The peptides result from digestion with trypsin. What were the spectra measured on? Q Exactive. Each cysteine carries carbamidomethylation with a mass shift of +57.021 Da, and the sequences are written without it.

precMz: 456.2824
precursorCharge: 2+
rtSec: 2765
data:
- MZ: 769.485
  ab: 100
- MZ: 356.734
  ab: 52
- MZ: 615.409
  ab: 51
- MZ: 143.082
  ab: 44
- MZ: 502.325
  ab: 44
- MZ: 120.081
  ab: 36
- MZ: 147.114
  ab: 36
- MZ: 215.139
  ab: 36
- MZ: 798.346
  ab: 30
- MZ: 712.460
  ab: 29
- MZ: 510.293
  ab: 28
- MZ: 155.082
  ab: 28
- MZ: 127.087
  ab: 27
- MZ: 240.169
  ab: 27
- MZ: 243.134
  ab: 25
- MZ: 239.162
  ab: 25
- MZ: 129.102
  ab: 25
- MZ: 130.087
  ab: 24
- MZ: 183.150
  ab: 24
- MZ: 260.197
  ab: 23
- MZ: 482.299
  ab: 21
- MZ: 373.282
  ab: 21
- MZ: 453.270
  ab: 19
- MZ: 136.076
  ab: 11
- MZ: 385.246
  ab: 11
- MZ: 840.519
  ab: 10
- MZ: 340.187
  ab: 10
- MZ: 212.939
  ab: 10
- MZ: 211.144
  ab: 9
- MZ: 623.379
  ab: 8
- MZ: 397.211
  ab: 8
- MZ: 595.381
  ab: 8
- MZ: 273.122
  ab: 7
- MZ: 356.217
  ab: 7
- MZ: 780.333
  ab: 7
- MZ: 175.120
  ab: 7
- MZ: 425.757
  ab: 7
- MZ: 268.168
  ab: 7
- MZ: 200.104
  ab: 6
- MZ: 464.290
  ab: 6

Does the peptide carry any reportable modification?
No, there is none to report.

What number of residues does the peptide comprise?
The peptide has 9 residues.

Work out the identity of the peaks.
127.087 internal-GP-CO, 129.102 y1-H2O, 130.087 y1-NH3, 143.082 b2, 147.114 y1, 155.082 internal-GP, 183.150 internal-PI-CO, 200.104 b3, 211.144 internal-PI, 215.139 internal-IE-CO, 243.134 internal-IE, 260.197 y2, 268.168 internal-GPI, 340.187 internal-PIE, 356.217 internal-IEL, 356.734 y6++, 373.282 y3, 385.246 y7++, 397.211 internal-GPIE, 453.270 internal-PIEL, 502.325 y4, 615.409 y5, 712.460 y6, 769.485 y7, 840.519 y8

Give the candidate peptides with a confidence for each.
AAGPIELIK
ID confidence: 99%

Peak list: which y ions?
y1, y2, y3, y4, y5, y6, y7 and y8.

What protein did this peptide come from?
Aminotransferase (aspC, Q57C18), residues 251 to 259.

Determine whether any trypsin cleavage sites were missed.
None.

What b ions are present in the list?
b2 and b3.